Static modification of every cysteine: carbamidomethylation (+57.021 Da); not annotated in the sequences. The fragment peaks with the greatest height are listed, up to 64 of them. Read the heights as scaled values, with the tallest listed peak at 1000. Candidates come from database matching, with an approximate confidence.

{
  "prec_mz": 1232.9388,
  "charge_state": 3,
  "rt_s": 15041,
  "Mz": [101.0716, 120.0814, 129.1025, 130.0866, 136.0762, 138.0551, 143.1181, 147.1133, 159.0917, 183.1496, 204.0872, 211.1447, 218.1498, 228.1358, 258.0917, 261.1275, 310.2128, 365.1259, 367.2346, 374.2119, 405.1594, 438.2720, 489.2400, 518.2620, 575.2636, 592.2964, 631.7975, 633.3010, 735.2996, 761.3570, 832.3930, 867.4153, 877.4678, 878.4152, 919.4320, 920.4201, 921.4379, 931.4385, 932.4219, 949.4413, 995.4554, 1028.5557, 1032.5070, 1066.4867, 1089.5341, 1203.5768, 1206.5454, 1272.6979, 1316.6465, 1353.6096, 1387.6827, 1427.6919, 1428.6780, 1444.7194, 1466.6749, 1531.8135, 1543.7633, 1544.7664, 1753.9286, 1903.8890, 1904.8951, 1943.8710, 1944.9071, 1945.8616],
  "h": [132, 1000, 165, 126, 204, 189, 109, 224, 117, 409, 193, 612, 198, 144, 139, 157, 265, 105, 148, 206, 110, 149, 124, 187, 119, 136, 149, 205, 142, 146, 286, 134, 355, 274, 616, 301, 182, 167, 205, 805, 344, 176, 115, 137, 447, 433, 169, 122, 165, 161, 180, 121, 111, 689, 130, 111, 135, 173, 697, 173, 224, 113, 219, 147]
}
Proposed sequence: M(+15.99)LLDQGGFAPCFLGCFLPLVGALNGLSAQDNWAK
Estimated confidence: firm, 99%
Competing matches: -
Modified residues: oxidation on M1
Theoretical neutral mass: 3695.7939 Da
Explained intensity: 78%
Bonds covered: 23 of 33
Protein match: Mitochondrial inner membrane protein Mpv17 (MPV17, P39210)
Position in protein: 89-122
Neutral mass: 3695.795 Da
Order not shown by the fragments: M1-L2, Q5-F8, P10-C11, G14-L17, P18-L19, N31-W32
Identified fragments: 120.08 (imm. F), 949.44 (b9), 1753.93 (y17), 1444.72 (y14), 919.43 (y8), 211.14 (int. LP), 1089.53 (y10), 1203.58 (y11), 183.15 (int. LP-28), 877.47 (y17^2+), 832.39 (y7), 878.42 (b8), 310.21 (b3-64), 147.11 (y1), 374.21 (b3), 633.30 (y5), 932.42 (b9-17), 218.15 (y2), 518.26 (y4), 1387.68 (y13), 1544.77 (y15 iso1), 1206.55 (b11), 931.44 (b9-18), 129.10 (y1-18), 1316.65 (y12), 1353.61 (b12), 261.13 (b2), 438.27 (int. PLVGA), 367.23 (int. PLVG), 761.36 (y6), 228.14 (int. LN), 735.30 (int. PCFLGC), 258.09 (int. PC), 1543.76 (y15), 101.07 (imm. Q), 1466.67 (b13), 130.09 (y1-17), 489.24 (b4), 1427.69 (y14-17), 575.26 (int. PCFLG), 159.09 (imm. W), 1032.51 (y9), 1943.87 (b17), 405.16 (int. PCF), 365.13 (int. GCF)

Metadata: The sample comes from Homo sapiens. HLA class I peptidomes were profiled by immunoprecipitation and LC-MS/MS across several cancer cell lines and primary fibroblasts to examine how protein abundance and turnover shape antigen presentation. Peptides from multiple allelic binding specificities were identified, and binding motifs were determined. Conditions of this sample: material: cells; extract: HLA class I bound peptides (immunoprecipitation); fraction: SCX fraction 3. The technique used to fragment the peptides was HCD.